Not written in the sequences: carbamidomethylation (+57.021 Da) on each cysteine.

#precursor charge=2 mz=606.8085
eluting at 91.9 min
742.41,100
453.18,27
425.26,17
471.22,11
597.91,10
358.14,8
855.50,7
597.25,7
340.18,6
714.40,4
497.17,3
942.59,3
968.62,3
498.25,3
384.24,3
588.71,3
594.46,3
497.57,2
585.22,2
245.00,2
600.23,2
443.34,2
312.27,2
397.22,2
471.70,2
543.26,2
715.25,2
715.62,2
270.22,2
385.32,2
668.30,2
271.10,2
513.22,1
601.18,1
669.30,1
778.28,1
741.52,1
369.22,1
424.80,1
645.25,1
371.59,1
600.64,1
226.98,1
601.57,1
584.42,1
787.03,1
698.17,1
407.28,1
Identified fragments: 742.41 y_6; 855.50 y_7; 968.62 y_8; 245.00 b_2; 358.14 b_3; 471.22 b_4; 340.18 b_3-H2O; 453.18 b_4-H2O; 597.91 p-H2O^2+
Best match: EDLLPTFSYK (prob. 99%)
PTMs: none
Formula: C57H85N11O18
Monoisotopic mass: 1211.6074 Da
Mass error: -4.1 ppm
Matched intensity: 66%
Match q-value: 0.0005
From protein: Threonine dehydratase (AB1Y20_008456, A0AB34IQD1)
Residues: 111-120
Protein's organism: Prymnesium parvum

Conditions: Sample organism: Prymnesium parvum. Recorded for this sample: strain: 12B1; material: lyophilized cell pellet; extract: tryptic peptides (urea/SDS lysate). The enzyme used for digestion was trypsin. For these measurements the instrument was Orbitrap Fusion and fragmentation was done by CID. Expect fragment mass errors of up to 0.5 m/z.